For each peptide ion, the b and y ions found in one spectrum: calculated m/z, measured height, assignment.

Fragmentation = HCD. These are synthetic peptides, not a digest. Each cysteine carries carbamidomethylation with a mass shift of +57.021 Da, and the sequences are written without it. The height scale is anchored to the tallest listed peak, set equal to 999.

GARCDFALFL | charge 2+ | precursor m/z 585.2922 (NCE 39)
m/z=132.1019, relInt=130, ann=y1
m/z=279.1703, relInt=430, ann=y2
m/z=285.1670, relInt=70, ann=b3
m/z=354.1501, relInt=40, ann=b6²⁺
m/z=389.6687, relInt=20, ann=b7²⁺
m/z=445.1976, relInt=20, ann=b4
m/z=560.2245, relInt=529, ann=b5
m/z=707.2930, relInt=360, ann=b6
m/z=778.3301, relInt=999, ann=b7
m/z=891.4141, relInt=659, ann=b8
m/z=1038.4825, relInt=50, ann=b9

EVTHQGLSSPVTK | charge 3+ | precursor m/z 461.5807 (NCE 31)
m/z=147.1128, relInt=259, ann=y1
m/z=222.6445, relInt=376, ann=y4²⁺
m/z=229.1183, relInt=35, ann=b2
m/z=248.1605, relInt=540, ann=y2
m/z=266.1605, relInt=82, ann=y5²⁺
m/z=309.6765, relInt=24, ann=y6²⁺
m/z=347.2289, relInt=129, ann=y3
m/z=444.2816, relInt=940, ann=y4
m/z=527.2880, relInt=94, ann=y10²⁺
m/z=531.3137, relInt=317, ann=y5
m/z=577.8118, relInt=235, ann=y11²⁺
m/z=618.3457, relInt=999, ann=y6
m/z=627.3461, relInt=59, ann=y12²⁺
m/z=652.3049, relInt=47, ann=b6
m/z=765.3890, relInt=12, ann=b7
m/z=788.4512, relInt=82, ann=y8
m/z=916.5098, relInt=59, ann=y9

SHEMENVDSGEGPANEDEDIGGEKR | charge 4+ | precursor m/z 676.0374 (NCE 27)
m/z=175.1190, relInt=30, ann=y1
m/z=225.0982, relInt=60, ann=b2
m/z=273.6534, relInt=10, ann=y5²⁺
m/z=303.2139, relInt=40, ann=y2
m/z=330.1954, relInt=40, ann=y6²⁺
m/z=354.1408, relInt=70, ann=b3
m/z=364.6371, relInt=60, ann=b6²⁺
m/z=414.1713, relInt=90, ann=b7²⁺
m/z=471.6847, relInt=70, ann=b8²⁺
m/z=477.2233, relInt=200, ann=y13³⁺
m/z=485.1813, relInt=80, ann=b4
m/z=489.2780, relInt=20, ann=y4
m/z=496.2305, relInt=210, ann=y14³⁺
m/z=509.7436, relInt=30, ann=y9²⁺
m/z=515.2007, relInt=50, ann=b9²⁺
m/z=539.2447, relInt=20, ann=y15³⁺
m/z=543.7115, relInt=10, ann=b10²⁺
m/z=546.2994, relInt=110, ann=y5
m/z=558.2518, relInt=30, ann=y16³⁺
m/z=574.2650, relInt=50, ann=y10²⁺
m/z=587.2625, relInt=40, ann=y17³⁺
m/z=608.2328, relInt=30, ann=b11²⁺
m/z=614.2239, relInt=150, ann=b5
m/z=631.2864, relInt=130, ann=y11²⁺
m/z=636.7435, relInt=20, ann=b12²⁺
m/z=659.3835, relInt=80, ann=y6
m/z=666.8049, relInt=110, ann=y12²⁺
m/z=715.3313, relInt=689, ann=y13²⁺
m/z=728.2668, relInt=539, ann=b6
m/z=743.8420, relInt=999, ann=y14²⁺
m/z=774.4105, relInt=30, ann=y7
m/z=808.3633, relInt=200, ann=y15²⁺
m/z=827.3352, relInt=220, ann=b7
m/z=836.8741, relInt=350, ann=y16²⁺
m/z=880.3901, relInt=410, ann=y17²⁺
m/z=903.4531, relInt=50, ann=y8
m/z=937.9036, relInt=360, ann=y18²⁺
m/z=942.3622, relInt=160, ann=b8
m/z=987.4378, relInt=10, ann=y19²⁺
m/z=1018.4800, relInt=40, ann=y9
m/z=1029.3942, relInt=40, ann=b9
m/z=1086.4156, relInt=30, ann=b10
m/z=1147.5226, relInt=20, ann=y10
m/z=1215.4583, relInt=20, ann=b11
m/z=1261.5656, relInt=30, ann=y11
m/z=1272.4797, relInt=20, ann=b12

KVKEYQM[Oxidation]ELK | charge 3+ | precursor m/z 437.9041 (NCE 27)
m/z=147.1128, relInt=348, ann=y1
m/z=228.1707, relInt=87, ann=b2
m/z=260.1969, relInt=521, ann=y2
m/z=324.6894, relInt=87, ann=b5²⁺
m/z=389.2395, relInt=43, ann=y3
m/z=414.2020, relInt=43, ann=y6²⁺
m/z=526.7577, relInt=304, ann=b8²⁺
m/z=536.2748, relInt=304, ann=y4
m/z=542.7708, relInt=478, ann=y8²⁺
m/z=583.2997, relInt=174, ann=b9²⁺
m/z=592.3050, relInt=999, ann=y9²⁺
m/z=664.3334, relInt=87, ann=y5
m/z=827.3968, relInt=87, ann=y6
m/z=956.4393, relInt=130, ann=y7

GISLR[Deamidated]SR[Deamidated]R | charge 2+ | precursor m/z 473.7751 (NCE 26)
m/z=171.1128, relInt=599, ann=b2
m/z=175.1190, relInt=519, ann=y1
m/z=258.1448, relInt=400, ann=b3
m/z=288.6642, relInt=50, ann=y4²⁺
m/z=388.7223, relInt=430, ann=y6²⁺
m/z=419.2361, relInt=769, ann=y3
m/z=576.3212, relInt=589, ann=y4
m/z=689.4053, relInt=310, ann=y5
m/z=776.4373, relInt=999, ann=y6

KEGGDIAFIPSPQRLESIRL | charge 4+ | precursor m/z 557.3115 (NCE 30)
m/z=132.1019, relInt=10, ann=y1
m/z=336.1716, relInt=10, ann=b7²⁺
m/z=409.7058, relInt=10, ann=b8²⁺
m/z=432.5858, relInt=120, ann=y11³⁺
m/z=487.2147, relInt=10, ann=b5
m/z=556.3328, relInt=90, ann=y9²⁺
m/z=599.8488, relInt=40, ann=y10²⁺
m/z=600.2988, relInt=30, ann=b6
m/z=648.3751, relInt=999, ann=y11²⁺
m/z=671.3359, relInt=130, ann=b7
m/z=704.9172, relInt=40, ann=y12²⁺
m/z=778.4514, relInt=50, ann=y13²⁺
m/z=818.4043, relInt=200, ann=b8
m/z=931.4883, relInt=30, ann=b9

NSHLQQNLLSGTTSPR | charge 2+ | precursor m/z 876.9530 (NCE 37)
m/z=175.1190, relInt=250, ann=y1
m/z=202.0822, relInt=50, ann=b2
m/z=272.1717, relInt=250, ann=y2
m/z=339.1411, relInt=989, ann=b3
m/z=359.2037, relInt=90, ann=y3
m/z=452.2252, relInt=320, ann=b4
m/z=460.2514, relInt=70, ann=y4
m/z=580.2838, relInt=200, ann=b5
m/z=618.3206, relInt=170, ann=y6
m/z=705.3526, relInt=430, ann=y7
m/z=776.4155, relInt=70, ann=y14²⁺
m/z=818.4366, relInt=440, ann=y8
m/z=931.5208, relInt=300, ann=y9
m/z=1045.5636, relInt=509, ann=y10
m/z=1173.6222, relInt=669, ann=y11
m/z=1301.6808, relInt=999, ann=y12
m/z=1414.7649, relInt=529, ann=y13

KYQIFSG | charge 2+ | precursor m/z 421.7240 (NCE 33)
m/z=163.0713, relInt=999, ann=y2
m/z=292.1656, relInt=120, ann=b2
m/z=310.1397, relInt=70, ann=y3
m/z=420.2242, relInt=420, ann=b3
m/z=533.3082, relInt=669, ann=b4
m/z=680.3766, relInt=130, ann=b5

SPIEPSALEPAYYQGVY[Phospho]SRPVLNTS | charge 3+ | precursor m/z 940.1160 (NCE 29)
m/z=185.0921, relInt=70, ann=b2
m/z=207.0975, relInt=220, ann=y2
m/z=298.1761, relInt=110, ann=b3
m/z=321.1405, relInt=100, ann=y3
m/z=427.2187, relInt=440, ann=b4
m/z=434.2245, relInt=50, ann=y4
m/z=524.2715, relInt=50, ann=b5
m/z=608.2921, relInt=60, ann=y10²⁺
m/z=630.3457, relInt=180, ann=y6
m/z=636.8029, relInt=80, ann=y11²⁺
m/z=682.3406, relInt=180, ann=b7
m/z=700.8322, relInt=140, ann=y12²⁺
m/z=782.3638, relInt=80, ann=y13²⁺
m/z=786.4468, relInt=100, ann=y7
m/z=795.4247, relInt=230, ann=b8
m/z=873.4789, relInt=310, ann=y8
m/z=924.4673, relInt=929, ann=b9
m/z=947.9404, relInt=270, ann=y16²⁺
m/z=1092.5571, relInt=689, ann=b11
m/z=1095.0012, relInt=50, ann=b19²⁺
m/z=1116.5085, relInt=539, ann=y9
m/z=1215.5769, relInt=200, ann=y10
m/z=1249.6038, relInt=90, ann=b22²⁺
m/z=1255.6205, relInt=629, ann=b12
m/z=1272.5984, relInt=999, ann=y11
m/z=1546.7424, relInt=100, ann=b14
m/z=1563.7203, relInt=80, ann=y13

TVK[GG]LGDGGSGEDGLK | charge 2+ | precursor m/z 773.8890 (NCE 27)
m/z=147.1128, relInt=40, ann=y1
m/z=201.1234, relInt=60, ann=b2
m/z=260.1969, relInt=10, ann=y2
m/z=317.2183, relInt=90, ann=y3
m/z=432.2453, relInt=50, ann=y4
m/z=443.2613, relInt=380, ann=b3
m/z=556.3453, relInt=170, ann=b4
m/z=613.3668, relInt=20, ann=b5
m/z=618.3093, relInt=50, ann=y6
m/z=673.8309, relInt=999, ann=y13²⁺
m/z=705.3414, relInt=40, ann=y7
m/z=723.3652, relInt=60, ann=y14²⁺
m/z=728.3937, relInt=50, ann=b6
m/z=762.3629, relInt=60, ann=y8
m/z=819.3843, relInt=270, ann=y9
m/z=934.4113, relInt=140, ann=y10
m/z=991.4327, relInt=979, ann=y11
m/z=1104.5167, relInt=739, ann=y12
m/z=1115.5327, relInt=10, ann=b11
m/z=1230.5597, relInt=20, ann=b12
m/z=1287.5812, relInt=10, ann=b13
m/z=1346.6547, relInt=160, ann=y13
m/z=1400.6652, relInt=20, ann=b14

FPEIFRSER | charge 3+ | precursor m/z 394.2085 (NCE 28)
m/z=175.1190, relInt=30, ann=y1
m/z=347.6852, relInt=20, ann=y5²⁺
m/z=391.1936, relInt=10, ann=y3
m/z=404.2272, relInt=130, ann=y6²⁺
m/z=468.7485, relInt=390, ann=y7²⁺
m/z=517.2749, relInt=999, ann=y8²⁺
m/z=790.4246, relInt=10, ann=b6

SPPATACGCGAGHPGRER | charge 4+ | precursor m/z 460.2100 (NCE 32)
m/z=175.1190, relInt=130, ann=y1
m/z=185.0921, relInt=210, ann=b2
m/z=270.1440, relInt=70, ann=y7³⁺
m/z=282.1448, relInt=40, ann=b3
m/z=293.8230, relInt=30, ann=y8³⁺
m/z=307.6721, relInt=90, ann=y5²⁺
m/z=312.8301, relInt=30, ann=y9³⁺
m/z=353.1819, relInt=50, ann=b4
m/z=366.1737, relInt=60, ann=y10³⁺
m/z=376.2015, relInt=40, ann=y6²⁺
m/z=404.7123, relInt=190, ann=y7²⁺
m/z=438.5244, relInt=60, ann=y12³⁺
m/z=440.2308, relInt=190, ann=y8²⁺
m/z=454.2296, relInt=120, ann=b5
m/z=468.7415, relInt=999, ann=y9²⁺
m/z=517.2841, relInt=20, ann=y4
m/z=525.2667, relInt=150, ann=b6
m/z=548.7569, relInt=380, ann=y10²⁺
m/z=551.9160, relInt=70, ann=y16³⁺
m/z=577.2676, relInt=799, ann=y11²⁺
m/z=614.3369, relInt=140, ann=y5
m/z=657.2830, relInt=310, ann=y12²⁺
m/z=685.2974, relInt=50, ann=b7
m/z=692.8015, relInt=190, ann=y13²⁺
m/z=742.3188, relInt=50, ann=b8
m/z=743.3253, relInt=390, ann=y14²⁺
m/z=751.3958, relInt=20, ann=y6
m/z=778.8439, relInt=260, ann=y15²⁺

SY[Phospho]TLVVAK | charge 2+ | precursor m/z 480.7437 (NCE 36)
m/z=147.1128, relInt=999, ann=y1
m/z=218.1499, relInt=879, ann=y2
m/z=317.2183, relInt=629, ann=y3
m/z=331.0690, relInt=649, ann=b2
m/z=416.2867, relInt=380, ann=y4
m/z=432.1166, relInt=669, ann=b3
m/z=529.3708, relInt=140, ann=y5
m/z=545.2007, relInt=280, ann=b4
m/z=630.4185, relInt=380, ann=y6
m/z=873.4481, relInt=50, ann=y7